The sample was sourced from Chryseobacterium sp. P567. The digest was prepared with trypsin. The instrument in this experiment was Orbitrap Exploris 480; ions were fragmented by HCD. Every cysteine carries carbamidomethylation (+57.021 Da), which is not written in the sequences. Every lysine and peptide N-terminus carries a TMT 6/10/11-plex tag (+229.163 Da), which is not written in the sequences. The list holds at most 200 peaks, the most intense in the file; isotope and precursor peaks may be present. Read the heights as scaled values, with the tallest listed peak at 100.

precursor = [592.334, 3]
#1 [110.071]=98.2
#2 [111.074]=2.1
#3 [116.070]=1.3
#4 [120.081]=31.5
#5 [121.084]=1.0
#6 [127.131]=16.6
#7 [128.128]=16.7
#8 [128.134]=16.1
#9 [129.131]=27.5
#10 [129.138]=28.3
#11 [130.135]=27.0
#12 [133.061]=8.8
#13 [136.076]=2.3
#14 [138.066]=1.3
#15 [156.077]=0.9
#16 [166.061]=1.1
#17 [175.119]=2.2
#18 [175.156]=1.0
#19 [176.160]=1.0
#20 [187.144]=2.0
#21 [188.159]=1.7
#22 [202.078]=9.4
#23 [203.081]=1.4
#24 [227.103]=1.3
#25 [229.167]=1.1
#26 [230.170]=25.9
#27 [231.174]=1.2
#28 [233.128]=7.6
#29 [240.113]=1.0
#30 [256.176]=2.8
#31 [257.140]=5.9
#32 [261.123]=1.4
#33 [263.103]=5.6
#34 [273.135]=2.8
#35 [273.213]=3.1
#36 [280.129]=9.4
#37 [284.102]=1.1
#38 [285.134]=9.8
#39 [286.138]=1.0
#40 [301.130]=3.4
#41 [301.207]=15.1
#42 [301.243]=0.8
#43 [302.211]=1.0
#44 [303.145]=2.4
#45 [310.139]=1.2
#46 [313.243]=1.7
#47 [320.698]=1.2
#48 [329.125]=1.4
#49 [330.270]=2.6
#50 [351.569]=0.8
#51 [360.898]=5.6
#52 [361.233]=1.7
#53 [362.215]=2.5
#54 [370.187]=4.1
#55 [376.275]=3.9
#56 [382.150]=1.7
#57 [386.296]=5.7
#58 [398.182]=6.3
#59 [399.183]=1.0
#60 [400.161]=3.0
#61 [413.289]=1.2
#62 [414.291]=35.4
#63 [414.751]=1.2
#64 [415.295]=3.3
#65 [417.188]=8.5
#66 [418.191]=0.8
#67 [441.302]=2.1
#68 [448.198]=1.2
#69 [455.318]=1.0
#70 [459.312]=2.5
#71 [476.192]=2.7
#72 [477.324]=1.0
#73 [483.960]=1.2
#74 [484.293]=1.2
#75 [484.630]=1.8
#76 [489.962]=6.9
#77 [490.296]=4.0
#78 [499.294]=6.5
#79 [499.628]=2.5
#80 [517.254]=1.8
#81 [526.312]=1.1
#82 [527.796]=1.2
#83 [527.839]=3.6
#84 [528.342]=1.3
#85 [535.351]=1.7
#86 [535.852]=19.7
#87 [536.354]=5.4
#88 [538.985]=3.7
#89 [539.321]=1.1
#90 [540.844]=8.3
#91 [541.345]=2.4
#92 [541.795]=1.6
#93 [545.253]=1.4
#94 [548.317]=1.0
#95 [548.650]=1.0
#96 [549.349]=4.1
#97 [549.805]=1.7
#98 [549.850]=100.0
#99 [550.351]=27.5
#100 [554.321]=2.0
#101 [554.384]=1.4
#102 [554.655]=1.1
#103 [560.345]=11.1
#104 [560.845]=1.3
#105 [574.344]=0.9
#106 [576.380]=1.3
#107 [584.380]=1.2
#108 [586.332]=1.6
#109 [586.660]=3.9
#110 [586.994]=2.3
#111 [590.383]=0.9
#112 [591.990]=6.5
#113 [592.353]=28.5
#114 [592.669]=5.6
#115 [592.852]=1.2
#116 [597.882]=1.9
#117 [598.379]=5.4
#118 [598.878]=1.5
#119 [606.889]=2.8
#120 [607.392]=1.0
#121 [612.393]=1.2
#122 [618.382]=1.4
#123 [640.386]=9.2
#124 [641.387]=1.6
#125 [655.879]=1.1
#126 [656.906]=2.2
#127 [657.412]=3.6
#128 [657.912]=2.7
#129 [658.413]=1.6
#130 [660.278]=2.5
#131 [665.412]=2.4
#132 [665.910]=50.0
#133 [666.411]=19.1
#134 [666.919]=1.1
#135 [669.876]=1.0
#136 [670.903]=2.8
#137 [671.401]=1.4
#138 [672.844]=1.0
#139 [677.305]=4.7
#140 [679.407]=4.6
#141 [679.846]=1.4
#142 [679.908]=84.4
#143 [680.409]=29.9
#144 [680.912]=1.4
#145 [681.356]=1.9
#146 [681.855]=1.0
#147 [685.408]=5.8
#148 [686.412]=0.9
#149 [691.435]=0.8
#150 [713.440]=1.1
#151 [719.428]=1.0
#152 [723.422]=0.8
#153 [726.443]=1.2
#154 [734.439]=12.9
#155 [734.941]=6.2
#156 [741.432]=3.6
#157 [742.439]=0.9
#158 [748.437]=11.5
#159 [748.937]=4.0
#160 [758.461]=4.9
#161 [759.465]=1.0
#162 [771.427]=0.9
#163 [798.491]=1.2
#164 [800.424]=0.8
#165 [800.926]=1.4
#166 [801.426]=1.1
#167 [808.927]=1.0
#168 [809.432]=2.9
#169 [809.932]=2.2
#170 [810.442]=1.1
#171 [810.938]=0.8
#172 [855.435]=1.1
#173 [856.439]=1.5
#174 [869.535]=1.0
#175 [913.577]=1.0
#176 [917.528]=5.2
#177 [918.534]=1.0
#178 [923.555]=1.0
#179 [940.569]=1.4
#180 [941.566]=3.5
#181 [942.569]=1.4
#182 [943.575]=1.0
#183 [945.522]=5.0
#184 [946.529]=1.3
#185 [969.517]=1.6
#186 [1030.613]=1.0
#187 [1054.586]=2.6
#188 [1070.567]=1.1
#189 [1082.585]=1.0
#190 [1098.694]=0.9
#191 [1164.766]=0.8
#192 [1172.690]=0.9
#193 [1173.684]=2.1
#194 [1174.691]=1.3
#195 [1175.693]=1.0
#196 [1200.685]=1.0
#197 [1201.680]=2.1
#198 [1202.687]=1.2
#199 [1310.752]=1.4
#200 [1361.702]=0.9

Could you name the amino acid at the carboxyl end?
Residue: asparagine (N).

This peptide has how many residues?
11 residues in total.

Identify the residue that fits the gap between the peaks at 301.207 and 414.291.
For a gap of 113.084, the match is leucine or isoleucine (L/I), with residue mass 113.084.

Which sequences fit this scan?
ALPETKPYHFN 0.99

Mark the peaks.
110.07 = imm H; 111.07 = imm H isotope; 120.08 = imm F; 121.08 = imm F isotope; 127.13 = tag reporter; 128.13 = tag reporter; 128.13 = tag reporter; 129.13 = tag reporter; 129.14 = tag reporter; 130.14 = tag reporter; 133.06 = y1; 136.08 = imm Y; 227.10 = internal PE; 230.17 = whole tag; 231.17 = whole tag isotope; 233.13 = internal PY-CO; 257.14 = internal HF-CO; 261.12 = internal PY; 263.10 = y2-NH3; 273.14 = internal YH-CO; 273.21 = a1; 280.13 = y2; 285.13 = internal HF; 286.14 = internal HF isotope; 301.13 = internal YH; 301.21 = b1; 302.21 = b1 isotope; 386.30 = a2; 398.18 = internal PYH; 399.18 = internal PYH isotope; 400.16 = y3-NH3; 414.29 = b2; 415.30 = b2 isotope; 417.19 = y3; 418.19 = y3 isotope; 441.30 = internal TK-H2O; 448.20 = internal YHF; 455.32 = internal KP; 459.31 = internal TK; 540.84 = b6-H2O^2+; 541.35 = b6-H2O^2+ isotope; 545.25 = internal PYHF; 549.85 = b6^2+; 550.35 = b6^2+ isotope; 586.33 = prec-H2O^3+; 586.66 = prec-NH3^3+; 586.99 = prec-NH3^3+ isotope; 598.38 = b7^2+; 598.88 = b7^2+ isotope; 612.39 = a4; 618.38 = internal KPY; 640.39 = b4; 641.39 = b4 isotope; 660.28 = y5-NH3; 670.90 = b8-H2O^2+; 671.40 = b8-H2O^2+ isotope; 672.84 = y9-NH3^2+; 677.31 = y5; 679.91 = b8^2+; 680.41 = b8^2+ isotope; 680.91 = b8^2+ 2nd isotope; 681.36 = y9^2+; 681.86 = y9^2+ isotope; 685.41 = internal PETK; 686.41 = internal PETK isotope; 713.44 = a5; 719.43 = internal TKPY; 723.42 = b5-H2O; 741.43 = b5; 742.44 = b5 isotope; 748.44 = b9^2+; 748.94 = b9^2+ isotope; 945.52 = internal PETKPY; 946.53 = internal PETKPY isotope; 1098.69 = b6; 1361.70 = y9

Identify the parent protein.
Elongation factor G (fusA, A0A411DNN3, Chryseobacterium indologenes), residues 79 to 89.

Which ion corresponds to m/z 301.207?
m/z 301.207 is b1: the first residue (A), charge 1+.

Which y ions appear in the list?
y1, y2, y3, y5 and y9.